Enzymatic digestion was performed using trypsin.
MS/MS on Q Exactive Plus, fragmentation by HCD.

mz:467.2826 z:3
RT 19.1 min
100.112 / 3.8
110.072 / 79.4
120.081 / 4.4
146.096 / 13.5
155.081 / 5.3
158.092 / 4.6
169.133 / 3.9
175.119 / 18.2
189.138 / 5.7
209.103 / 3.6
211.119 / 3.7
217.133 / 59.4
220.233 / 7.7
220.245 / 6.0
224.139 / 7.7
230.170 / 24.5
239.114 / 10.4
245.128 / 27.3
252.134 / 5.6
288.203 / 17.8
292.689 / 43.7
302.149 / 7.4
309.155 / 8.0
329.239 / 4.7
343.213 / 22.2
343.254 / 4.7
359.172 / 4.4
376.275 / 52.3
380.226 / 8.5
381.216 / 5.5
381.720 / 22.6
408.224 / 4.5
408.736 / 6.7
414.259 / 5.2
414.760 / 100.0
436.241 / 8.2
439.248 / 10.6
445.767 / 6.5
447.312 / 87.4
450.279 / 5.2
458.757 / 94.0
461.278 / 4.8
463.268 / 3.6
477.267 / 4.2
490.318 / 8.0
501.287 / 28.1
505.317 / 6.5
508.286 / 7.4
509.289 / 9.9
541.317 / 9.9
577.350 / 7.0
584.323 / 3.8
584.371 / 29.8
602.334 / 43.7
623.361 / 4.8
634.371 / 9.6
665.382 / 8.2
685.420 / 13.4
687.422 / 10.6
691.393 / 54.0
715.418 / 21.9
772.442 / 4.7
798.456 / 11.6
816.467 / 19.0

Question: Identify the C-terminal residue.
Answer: Lysine, symbol K.

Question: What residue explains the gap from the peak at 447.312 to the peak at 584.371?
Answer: gap=137.059; residue=histidine (H); residue mass=137.059

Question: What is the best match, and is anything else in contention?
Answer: [TMT6plex]-VGDTITHAK[TMT6plex], probability 0.99

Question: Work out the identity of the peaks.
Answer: y2 (447.312) | imm(H) (110.072) | y1 (376.275) | y3^2 (292.689) | b4 (602.334) | y3 (584.371) | b3 (501.287) | whole tag (230.170) | y4^2 (343.213) | b5 (715.418) | b6 (816.467) | y4 (685.420) | b6-18 (798.456) | a5 (687.422) | internal TH (239.114) | y6^2 (450.279) | p-18^3 (461.278) | b1 (329.239) | b7^2 (477.267) | b4-18 (584.323) | internal TH-28 (211.119) | internal HA (209.103)

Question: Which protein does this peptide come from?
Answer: Elongation factor 4 (lepA, A0A6P1ZBW1), residues 273 to 281.

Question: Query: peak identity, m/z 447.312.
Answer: m/z 447.312 corresponds to y2, i.e. the last 2 residues (AK), charge 1+.

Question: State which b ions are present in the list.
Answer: b1, b3, b4, b5, b6 and b7.

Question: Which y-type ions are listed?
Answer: y1, y2, y3, y4 and y6.